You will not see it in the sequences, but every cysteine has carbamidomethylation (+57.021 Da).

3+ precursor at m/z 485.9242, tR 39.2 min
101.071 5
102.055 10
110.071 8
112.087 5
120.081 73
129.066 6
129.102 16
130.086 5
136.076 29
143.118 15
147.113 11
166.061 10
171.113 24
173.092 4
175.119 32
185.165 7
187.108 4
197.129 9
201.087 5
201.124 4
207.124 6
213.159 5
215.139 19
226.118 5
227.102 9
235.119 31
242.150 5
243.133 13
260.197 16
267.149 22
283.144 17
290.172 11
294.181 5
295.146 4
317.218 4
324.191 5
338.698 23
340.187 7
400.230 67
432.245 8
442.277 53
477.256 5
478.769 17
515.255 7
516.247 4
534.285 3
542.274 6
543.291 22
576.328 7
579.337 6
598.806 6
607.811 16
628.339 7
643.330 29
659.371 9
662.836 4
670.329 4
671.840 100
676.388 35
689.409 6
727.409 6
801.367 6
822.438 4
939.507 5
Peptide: LGAEESYIVYRR 99%
Modified residues: none; Elemental formula: C65H102N18O20; Monoisotopic mass: 1454.7518 Da; Explained intensity: 36%; Cleavages seen: 6 of 11; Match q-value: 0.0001; Observed mass: 1454.751 Da
Annotation:
175.119  y1
478.769  y7²⁺
543.291  y8²⁺
607.811  y9²⁺
643.330  y10²⁺
671.840  y11²⁺
171.113  b2
242.150  b3
477.256  y3-NH3
576.328  y4-NH3
689.409  y5-NH3
939.507  y7-NH3
534.285  y8-H2O²⁺
598.806  y9-H2O²⁺
662.836  y11-H2O²⁺
143.118  a2
102.055  imm E
112.087  imm R-NH3
136.076  imm Y

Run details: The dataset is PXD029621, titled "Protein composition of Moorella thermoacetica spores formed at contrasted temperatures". Sample source (organism): Moorella thermoacetica ATCC 39073. Experimental condition: strain: ATCC 39073; material: spores; treatment: sporulation at 55 °C; medium: meat liver agar; extract: total spore protein extract. Digestion protease: trypsin. Acquisition: HCD on Exactive Plus.